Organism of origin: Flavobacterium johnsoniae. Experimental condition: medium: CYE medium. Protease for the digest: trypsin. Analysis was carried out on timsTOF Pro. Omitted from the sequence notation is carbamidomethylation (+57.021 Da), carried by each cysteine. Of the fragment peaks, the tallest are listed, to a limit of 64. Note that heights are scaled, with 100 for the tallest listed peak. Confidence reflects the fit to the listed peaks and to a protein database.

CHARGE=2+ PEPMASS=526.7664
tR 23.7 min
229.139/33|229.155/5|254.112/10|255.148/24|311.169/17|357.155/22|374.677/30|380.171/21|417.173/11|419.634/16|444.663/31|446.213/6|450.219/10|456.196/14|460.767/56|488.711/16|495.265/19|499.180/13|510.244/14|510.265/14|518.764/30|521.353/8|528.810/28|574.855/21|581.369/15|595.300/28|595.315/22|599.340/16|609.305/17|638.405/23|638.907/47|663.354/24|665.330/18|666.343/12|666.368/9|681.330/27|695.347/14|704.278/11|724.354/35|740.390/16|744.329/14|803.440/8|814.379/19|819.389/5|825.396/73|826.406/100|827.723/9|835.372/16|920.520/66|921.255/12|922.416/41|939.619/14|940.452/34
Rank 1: LNTETEFAK
Estimated confidence: secure
Modifications: none | Elemental formula: C46H73N11O17 | Calculated mass: 1051.5186 Da | Precursor mass error: -0.3 ppm | Intensity explained: 17% | Bond coverage: 4 of 8 | From protein: RagB/SusD domain protein (Fjoh_3801, A5FDB1) | Residues: 414-422 | Organism: Flavobacterium johnsoniae | Order not shown by the fragments: L1-N2, T5-F7, A8-K9
Annotated peaks: 311.169 is b3-H2O; 595.315 is y5; 724.354 is y6; 825.396 is y7; 835.372 is b7; 922.416 is y8-NH3